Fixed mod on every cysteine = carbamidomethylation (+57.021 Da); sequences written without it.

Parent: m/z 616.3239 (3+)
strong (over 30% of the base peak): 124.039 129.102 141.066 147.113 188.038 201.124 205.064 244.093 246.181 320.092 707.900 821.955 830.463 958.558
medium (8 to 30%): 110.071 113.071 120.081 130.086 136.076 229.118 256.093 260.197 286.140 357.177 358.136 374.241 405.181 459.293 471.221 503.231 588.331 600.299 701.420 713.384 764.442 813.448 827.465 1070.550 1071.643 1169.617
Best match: GM(ox)DIGANTLKEIENVVK
Chance of being right: 99%
Share of listed intensity explained: 66%
Bonds covered: 11 of 16
Measured neutral mass: 1845.950 Da
Interpreted peaks: 147.113 y1, 246.181 y2, 459.293 y4, 588.331 y5, 701.420 y6, 830.463 y7, 958.558 y8, 1071.643 y9, 707.900 y13^2+, 764.442 y14^2+, 821.955 y15^2+, 205.064 b2, 320.092 b3, 129.102 y1-18, 130.086 y1-17, 141.066 b2-64, 256.093 b3-64, 201.124 int(DI-28), 229.118 int(DI), 244.093 int(EN), 286.140 int(DIG), 357.177 int(IEN)

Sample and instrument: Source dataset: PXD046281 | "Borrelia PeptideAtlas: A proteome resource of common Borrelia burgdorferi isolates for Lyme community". The sample was sourced from Borreliella burgdorferi. Sample conditions: run type: fraction series; strain: B31-5A4; extract: total proteome, high pH reversed-phase fractionation; fraction: fraction 5.